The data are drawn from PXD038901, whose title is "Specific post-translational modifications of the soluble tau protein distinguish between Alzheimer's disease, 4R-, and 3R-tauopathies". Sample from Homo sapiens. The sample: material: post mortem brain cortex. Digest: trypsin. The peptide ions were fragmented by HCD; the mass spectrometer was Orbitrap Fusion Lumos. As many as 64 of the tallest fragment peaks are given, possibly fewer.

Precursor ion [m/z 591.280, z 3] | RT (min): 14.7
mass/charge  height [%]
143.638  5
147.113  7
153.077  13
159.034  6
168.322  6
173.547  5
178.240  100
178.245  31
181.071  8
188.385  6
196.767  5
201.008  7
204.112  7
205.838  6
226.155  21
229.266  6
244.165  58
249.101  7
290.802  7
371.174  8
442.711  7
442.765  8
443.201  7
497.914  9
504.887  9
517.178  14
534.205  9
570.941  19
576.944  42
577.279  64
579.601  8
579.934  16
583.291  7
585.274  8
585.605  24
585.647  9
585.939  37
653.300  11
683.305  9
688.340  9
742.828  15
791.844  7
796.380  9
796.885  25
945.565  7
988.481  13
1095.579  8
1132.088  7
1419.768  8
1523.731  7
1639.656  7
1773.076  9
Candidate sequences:
1) [Carbamyl]-HSEHIHTQAGSHYPK (prob. 0.65)
2) other (prob. 0.35)
Labelled peaks: {"147.11": "y1", "153.08": "a1", "181.07": "b1", "226.16": "y2-H2O", "244.17": "y2", "443.20": "b7²⁺", "534.21": "b4", "585.27": "prec-H2O³⁺", "585.61": "prec-NH3³⁺", "585.94": "prec-NH3³⁺ M+1", "683.31": "b12²⁺", "688.34": "y6", "796.38": "y14²⁺", "988.48": "y9"}